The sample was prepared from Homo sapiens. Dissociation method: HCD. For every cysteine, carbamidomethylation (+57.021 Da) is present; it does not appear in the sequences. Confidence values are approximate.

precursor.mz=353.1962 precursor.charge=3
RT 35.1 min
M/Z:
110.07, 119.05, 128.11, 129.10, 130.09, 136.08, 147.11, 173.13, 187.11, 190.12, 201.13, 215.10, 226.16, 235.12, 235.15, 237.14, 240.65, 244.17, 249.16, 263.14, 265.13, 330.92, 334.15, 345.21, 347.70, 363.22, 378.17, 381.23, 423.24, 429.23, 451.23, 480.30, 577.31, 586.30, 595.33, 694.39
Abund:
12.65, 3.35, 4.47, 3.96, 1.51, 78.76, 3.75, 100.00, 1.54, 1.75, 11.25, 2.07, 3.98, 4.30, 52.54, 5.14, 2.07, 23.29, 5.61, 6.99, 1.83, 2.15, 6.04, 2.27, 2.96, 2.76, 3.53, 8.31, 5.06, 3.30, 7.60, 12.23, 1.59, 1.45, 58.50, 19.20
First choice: SLYVDVHPK
Match confidence: very strong, 99%
Modified residues: none
Theoretical neutral mass: 1056.5604 Da
Precursor mass error: +6.0 ppm
Backbone bonds with an ion: 7 of 8
Taxon: Homo sapiens
Observed mass: 1056.567 Da
Residues the ladder does not order: S1-L2
Peak identities: 110.07 Imm-H, 129.10 y1-H2O, 130.09 y1-NH3, 136.08 Imm-Y, 147.11 y1, 173.13 a2, 187.11 int VD-CO, 201.13 b2, 215.10 int VD, 226.16 y2-H2O, 235.12 int HP, 235.15 int YV-CO, 237.14 int VH, 240.65 y4^2, 244.17 y2, 263.14 int YV, 347.70 y6^2, 363.22 y3-H2O, 378.17 int YVD, 381.23 y3, 429.23 y7^2, 451.23 int VDVH, 480.30 y4, 577.31 y5-H2O, 595.33 y5, 694.39 y6